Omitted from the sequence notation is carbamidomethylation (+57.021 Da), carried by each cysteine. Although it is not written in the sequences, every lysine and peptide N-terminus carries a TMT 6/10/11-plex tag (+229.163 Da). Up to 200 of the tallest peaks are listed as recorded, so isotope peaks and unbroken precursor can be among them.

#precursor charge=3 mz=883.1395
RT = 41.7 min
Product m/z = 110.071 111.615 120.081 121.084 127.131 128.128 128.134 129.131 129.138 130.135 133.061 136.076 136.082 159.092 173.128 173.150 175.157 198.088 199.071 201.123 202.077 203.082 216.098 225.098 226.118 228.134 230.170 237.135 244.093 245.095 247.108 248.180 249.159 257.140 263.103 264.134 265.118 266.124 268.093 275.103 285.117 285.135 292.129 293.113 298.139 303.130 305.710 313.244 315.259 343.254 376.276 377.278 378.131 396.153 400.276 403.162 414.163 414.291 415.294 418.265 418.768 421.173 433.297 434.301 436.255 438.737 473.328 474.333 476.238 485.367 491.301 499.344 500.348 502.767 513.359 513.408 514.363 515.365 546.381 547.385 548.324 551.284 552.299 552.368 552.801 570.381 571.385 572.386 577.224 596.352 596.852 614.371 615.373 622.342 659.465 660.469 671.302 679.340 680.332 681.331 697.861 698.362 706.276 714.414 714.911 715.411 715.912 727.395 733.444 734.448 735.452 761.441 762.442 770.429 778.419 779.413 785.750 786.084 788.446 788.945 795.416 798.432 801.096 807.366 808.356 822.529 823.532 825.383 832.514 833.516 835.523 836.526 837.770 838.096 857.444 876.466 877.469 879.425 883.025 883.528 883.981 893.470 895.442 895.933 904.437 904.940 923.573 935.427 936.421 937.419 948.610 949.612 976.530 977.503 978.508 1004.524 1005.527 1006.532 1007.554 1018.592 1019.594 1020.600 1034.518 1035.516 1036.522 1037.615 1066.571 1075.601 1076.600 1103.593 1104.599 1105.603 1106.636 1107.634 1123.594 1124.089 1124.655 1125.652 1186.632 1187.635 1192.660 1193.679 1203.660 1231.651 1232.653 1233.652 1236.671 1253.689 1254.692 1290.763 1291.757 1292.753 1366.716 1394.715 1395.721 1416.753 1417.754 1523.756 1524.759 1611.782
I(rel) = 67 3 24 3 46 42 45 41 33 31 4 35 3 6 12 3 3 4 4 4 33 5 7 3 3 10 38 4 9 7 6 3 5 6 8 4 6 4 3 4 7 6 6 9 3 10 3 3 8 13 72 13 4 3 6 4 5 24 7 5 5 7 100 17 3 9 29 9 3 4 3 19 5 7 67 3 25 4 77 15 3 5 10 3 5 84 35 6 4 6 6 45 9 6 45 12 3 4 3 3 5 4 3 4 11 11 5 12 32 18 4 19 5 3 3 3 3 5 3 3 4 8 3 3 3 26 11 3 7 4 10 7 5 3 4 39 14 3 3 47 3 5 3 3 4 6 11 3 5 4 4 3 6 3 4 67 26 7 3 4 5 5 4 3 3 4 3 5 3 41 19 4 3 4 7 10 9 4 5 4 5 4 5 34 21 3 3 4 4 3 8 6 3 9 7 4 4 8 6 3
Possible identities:
#1 LGVDFDQVQYESNTYILGK	likely
#2 LGVDFDQVQYESNTYLLGK	unlikely
These differ only by I and L, which have the same mass.
Neutral mass: 2646.397 Da
What each peak is, taking the likeliest candidate: 120.081 is imm. F | 121.084 is imm. F isotope | 127.131 is reporter ion | 128.128 is reporter ion | 128.134 is reporter ion | 129.131 is reporter ion | 129.138 is reporter ion | 130.135 is reporter ion | 136.076 is imm. Y | 198.088 is int(NT-H2O) | 216.098 is int(NT) | 228.134 is int(QV) | 230.170 is whole tag | 244.093 is int(DQ) | 247.108 is int(TY-H2O) | 263.103 is int(DF) | 264.134 is int(QY-CO) | 265.118 is int(TY) | 275.103 is int(YE-H2O) | 285.117 is int(SNT-H2O) | 292.129 is int(QY) | 293.113 is int(YE) | 303.130 is int(SNT) | 315.259 is a1 | 343.254 is b1 | 376.276 is y1 | 377.278 is y1 isotope | 378.131 is int(DFD) | 400.276 is b2 | 403.162 is int(QYE-H2O) | 421.173 is int(QYE) | 433.297 is y2 | 434.301 is y2 isotope | 499.344 is b3 | 500.348 is b3 isotope | 546.381 is y3 | 547.385 is y3 isotope | 614.371 is b4 | 615.373 is b4 isotope | 659.465 is y4 | 660.469 is y4 isotope | 733.444 is a5 | 734.448 is a5 isotope | 735.452 is a5 2nd isotope | 761.441 is b5 | 762.442 is b5 isotope | 822.529 is y5 | 823.532 is y5 isotope | 876.466 is b6 | 877.469 is b6 isotope | 923.573 is y6 | 976.530 is a7 | 1004.524 is b7 | 1005.527 is b7 isotope | 1006.532 is b7 2nd isotope | 1020.600 is y7-NH3 | 1037.615 is y7 | 1075.601 is a8 | 1076.600 is a8 isotope | 1103.593 is b8 | 1104.599 is b8 isotope | 1105.603 is b8 2nd isotope | 1106.636 is y8-H2O | 1107.634 is y8-NH3 | 1124.655 is y8 | 1125.652 is y8 isotope | 1203.660 is a9 | 1231.651 is b9 | 1232.653 is b9 isotope | 1233.652 is b9 2nd isotope | 1236.671 is y9-NH3 | 1253.689 is y9 | 1254.692 is y9 isotope | 1366.716 is a10 | 1394.715 is b10 | 1395.721 is b10 isotope | 1416.753 is y10 | 1417.754 is y10 isotope | 1523.756 is b11 | 1524.759 is b11 isotope

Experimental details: Organism(s): Chryseobacterium sp. P567. Proteins were digested with trypsin. Acquired on Orbitrap Exploris 480 with HCD.